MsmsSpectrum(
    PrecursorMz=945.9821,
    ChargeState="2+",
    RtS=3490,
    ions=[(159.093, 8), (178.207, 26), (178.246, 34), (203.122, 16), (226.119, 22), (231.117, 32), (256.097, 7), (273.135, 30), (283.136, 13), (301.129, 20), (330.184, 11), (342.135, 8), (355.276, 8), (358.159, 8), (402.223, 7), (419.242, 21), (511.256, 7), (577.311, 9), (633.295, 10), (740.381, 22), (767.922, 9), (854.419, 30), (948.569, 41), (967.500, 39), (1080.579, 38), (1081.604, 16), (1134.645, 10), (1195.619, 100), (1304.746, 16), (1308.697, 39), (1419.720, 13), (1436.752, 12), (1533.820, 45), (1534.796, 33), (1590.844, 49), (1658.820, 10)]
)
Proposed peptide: NWGPQIDLLNYSAPFR (confidence 0.99)
Modified residues: none | Molecular formula: C88H127N23O24 | Theoretical neutral mass: 1889.9424 Da | Mass error: +3.8 ppm | Intensity explained: 61% | Bonds covered: 11 of 15 | Protein match: Phycobiliprotein ApcE (apcE, M9PS01)
Matched peaks:
419.242 y3
577.311 y5
740.381 y6
854.419 y7
967.500 y8
1080.579 y9
1195.619 y10
1308.697 y11
1436.752 y12
1533.820 y13
1590.844 y14
301.129 b2
1419.720 y12-NH3
273.135 a2
226.119 internal PQ
159.093 imm. W

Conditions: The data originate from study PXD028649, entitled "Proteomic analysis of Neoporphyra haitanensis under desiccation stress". The sample derives from Pyropia haitanensis. Recorded for this sample: material: thalli; treatment: hydrated (control). The proteins were cleaved with trypsin. Note that the data were acquired on Orbitrap Fusion Lumos with HCD fragmentation.